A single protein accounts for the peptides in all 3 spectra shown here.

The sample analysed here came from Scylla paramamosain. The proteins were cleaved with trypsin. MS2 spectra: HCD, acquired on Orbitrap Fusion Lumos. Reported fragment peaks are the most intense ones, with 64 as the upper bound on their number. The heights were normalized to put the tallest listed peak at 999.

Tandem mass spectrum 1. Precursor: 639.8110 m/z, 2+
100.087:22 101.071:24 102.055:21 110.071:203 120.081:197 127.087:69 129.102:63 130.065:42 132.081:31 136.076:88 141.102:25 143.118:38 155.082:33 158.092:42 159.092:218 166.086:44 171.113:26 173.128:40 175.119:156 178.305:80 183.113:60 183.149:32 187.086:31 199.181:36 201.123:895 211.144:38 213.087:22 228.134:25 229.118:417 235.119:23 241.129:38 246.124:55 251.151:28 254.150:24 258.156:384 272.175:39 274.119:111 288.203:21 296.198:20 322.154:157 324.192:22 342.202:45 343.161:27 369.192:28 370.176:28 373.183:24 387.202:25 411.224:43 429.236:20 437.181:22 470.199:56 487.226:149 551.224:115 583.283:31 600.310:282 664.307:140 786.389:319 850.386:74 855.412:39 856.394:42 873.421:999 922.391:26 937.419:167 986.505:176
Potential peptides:
1. DLISWINDM[+15.9949]R - firm
Fragment annotation: 158.092 (y1-17) | 159.092 (immonium W) | 175.119 (y1) | 201.123 (a2) | 229.118 (b2) | 258.156 (y2-64) | 322.154 (y2) | 324.192 (b3-18) | 342.202 (b3) | 343.161 (int. IND) | 369.192 (int. ISW-18) | 373.183 (y3-64) | 387.202 (int. ISW) | 411.224 (b4-18) | 429.236 (b4) | 437.181 (y3) | 487.226 (y4-64) | 551.224 (y4) | 600.310 (y5-64) | 664.307 (y5) | 786.389 (y6-64) | 850.386 (y6) | 873.421 (y7-64) | 937.419 (y7) | 986.505 (y8-64)

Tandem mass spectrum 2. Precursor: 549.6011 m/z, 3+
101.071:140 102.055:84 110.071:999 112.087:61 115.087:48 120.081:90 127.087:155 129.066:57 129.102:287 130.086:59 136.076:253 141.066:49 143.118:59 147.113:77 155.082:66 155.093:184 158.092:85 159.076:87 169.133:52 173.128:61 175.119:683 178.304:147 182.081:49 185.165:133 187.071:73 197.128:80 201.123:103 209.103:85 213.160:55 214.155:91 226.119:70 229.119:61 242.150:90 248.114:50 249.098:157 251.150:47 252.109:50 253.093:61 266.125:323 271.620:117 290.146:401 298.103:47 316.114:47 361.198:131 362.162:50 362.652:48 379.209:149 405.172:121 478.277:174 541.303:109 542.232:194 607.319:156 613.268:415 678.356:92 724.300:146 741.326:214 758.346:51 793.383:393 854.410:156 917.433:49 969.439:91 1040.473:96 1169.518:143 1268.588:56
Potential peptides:
1. HQLVEADIQAHDDR - firm
Fragment annotation: 101.071 (immonium Q) | 102.055 (immonium E) | 110.071 (immonium H) | 112.087 (immonium R-17) | 158.092 (y1-17) | 159.076 (int. AD-28) | 175.119 (y1) | 185.165 (int. LV-28) | 187.071 (int. AD) | 201.123 (int. VE-28) | 209.103 (int. AH) | 213.160 (int. LV) | 214.155 (int. QL-28) | 229.119 (int. VE) | 242.150 (int. QL) | 248.114 (b2-18) | 249.098 (b2-17) | 253.093 (int. HD) | 266.125 (b2) | 271.620 (y4^2) | 290.146 (y2) | 298.103 (int. EAD-18) | 316.114 (int. EAD) | 361.198 (b3-18) | 362.162 (y6-18^2) | 362.652 (y6-17^2) | 379.209 (b3) | 405.172 (y3) | 478.277 (b4) | 542.232 (y4) | 607.319 (b5) | 613.268 (y5) | 678.356 (b6) | 724.300 (y6-17) | 741.326 (y6) | 793.383 (b7) | 854.410 (y7) | 969.439 (y8) | 1040.473 (y9) | 1169.518 (y10) | 1268.588 (y11)

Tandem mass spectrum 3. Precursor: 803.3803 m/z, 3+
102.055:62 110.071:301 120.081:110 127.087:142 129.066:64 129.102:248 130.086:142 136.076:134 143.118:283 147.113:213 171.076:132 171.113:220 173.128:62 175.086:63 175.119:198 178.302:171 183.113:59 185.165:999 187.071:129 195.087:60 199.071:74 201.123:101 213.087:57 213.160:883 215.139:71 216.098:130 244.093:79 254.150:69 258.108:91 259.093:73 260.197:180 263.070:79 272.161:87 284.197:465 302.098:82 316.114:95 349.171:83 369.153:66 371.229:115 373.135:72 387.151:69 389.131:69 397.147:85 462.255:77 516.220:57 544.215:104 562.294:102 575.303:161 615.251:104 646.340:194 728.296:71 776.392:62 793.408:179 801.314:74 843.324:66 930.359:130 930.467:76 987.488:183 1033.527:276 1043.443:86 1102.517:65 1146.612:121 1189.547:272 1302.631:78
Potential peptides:
1. IVAVTSSGEDM[+15.9949]ISDGHFAGEEIK - firm
Fragment annotation: 102.055 (immonium E) | 110.071 (immonium H) | 120.081 (immonium F) | 129.066 (int. AG) | 129.102 (y1-18) | 130.086 (y1-17) | 143.118 (int. VA-28) | 147.113 (y1) | 171.113 (int. VA) | 173.128 (int. VT-28) | 183.113 (int. VT-18) | 185.165 (a2) | 187.071 (int. GE) | 195.087 (int. GH) | 201.123 (int. VT) | 213.160 (b2) | 254.150 (int. AVT-18) | 258.108 (int. AGE) | 259.093 (int. EE) | 260.197 (y2) | 263.070 (int. DM[+15.9949]) | 272.161 (int. AVT) | 284.197 (b3) | 302.098 (int. GED) | 316.114 (int. GEE) | 371.229 (y3-18) | 387.151 (int. AGEE) | 389.131 (int. SGED) | 397.147 (int. SDGH) | 575.303 (y5) | 646.340 (y6) | 793.408 (y7) | 930.467 (y8) | 987.488 (y9) | 1102.517 (y10) | 1189.547 (y11) | 1302.631 (y12)

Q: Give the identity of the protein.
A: Spectrin alpha chain (O3P69_001268, A0AAW0UPI8).